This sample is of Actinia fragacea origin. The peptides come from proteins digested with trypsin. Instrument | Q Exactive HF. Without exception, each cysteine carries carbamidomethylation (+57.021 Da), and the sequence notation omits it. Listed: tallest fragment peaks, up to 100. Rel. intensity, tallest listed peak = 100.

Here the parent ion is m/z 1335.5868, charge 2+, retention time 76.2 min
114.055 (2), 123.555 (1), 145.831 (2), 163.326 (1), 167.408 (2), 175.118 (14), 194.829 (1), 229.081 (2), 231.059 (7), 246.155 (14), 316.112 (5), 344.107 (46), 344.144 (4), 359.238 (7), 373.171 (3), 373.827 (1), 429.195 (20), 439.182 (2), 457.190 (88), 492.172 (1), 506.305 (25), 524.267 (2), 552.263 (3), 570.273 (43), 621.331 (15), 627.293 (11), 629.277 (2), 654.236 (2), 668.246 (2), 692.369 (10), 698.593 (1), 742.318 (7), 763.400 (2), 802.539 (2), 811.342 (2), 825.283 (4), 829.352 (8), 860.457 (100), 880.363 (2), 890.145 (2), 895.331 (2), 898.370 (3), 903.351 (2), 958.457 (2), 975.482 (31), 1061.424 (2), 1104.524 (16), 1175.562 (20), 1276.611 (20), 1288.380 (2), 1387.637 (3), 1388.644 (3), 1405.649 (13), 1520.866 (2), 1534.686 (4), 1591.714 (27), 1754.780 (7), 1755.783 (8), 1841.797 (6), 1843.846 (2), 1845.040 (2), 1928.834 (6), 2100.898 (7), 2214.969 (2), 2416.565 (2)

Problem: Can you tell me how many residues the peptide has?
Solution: A total of 25 residues.

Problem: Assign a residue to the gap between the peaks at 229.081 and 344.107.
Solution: Observed 115.026, residue mass 115.027, matched to aspartate (D).

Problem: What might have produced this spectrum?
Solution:
* (+42.01)-ADDLLGDSSYGEETAEDPAADFLAR (secure)

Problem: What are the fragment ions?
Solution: 175.118 y1 +R, 246.155 y2 +A, 359.238 y3 +L, 506.305 y4 +F, 621.331 y5 +D, 692.369 y6 +A, 763.400 y7 +A, 860.457 y8 +P, 975.482 y9 +D, 1104.524 y10 +E, 1175.562 y11 +A, 1276.611 y12 +T, 1405.649 y13 +E, 1534.686 y14 +E, 1591.714 y15 +G, 1754.780 y16 +Y, 1841.797 y17 +S, 1928.834 y18 +S, 2100.898 y20 +GD, 114.055 b1 +(+42.01)-A, 229.081 b2 +D, 344.107 b3 +D, 457.190 b4 +L, 570.273 b5 +L, 627.293 b6 +G, 742.318 b7 +D, 829.352 b8 +S, 958.457 y9-NH3, 1387.637 y13-H2O, 439.182 b4-H2O, 552.263 b5-H2O, 811.342 b8-H2O, 898.370 b9-H2O, 1061.424 b10-H2O, 316.112 a3, 429.195 a4, 231.059 int DD, 344.144 int DDL, 373.171 int LGDS, 1388.644 y13-H2O isotope, 1755.783 y16 isotope

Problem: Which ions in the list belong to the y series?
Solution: y1, y2, y3, y4, y5, y6, y7, y8, y9, y10, y11, y12, y13, y14, y15, y16, y17, y18 and y20.

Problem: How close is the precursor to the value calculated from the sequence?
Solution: By calculation the m/z is 1335.5881, which means an error of -1.0 ppm.

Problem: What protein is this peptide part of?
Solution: Clathrin light chain (LOC116291956, A0A6P8HQW3, Actinia tenebrosa), residues 2 to 26.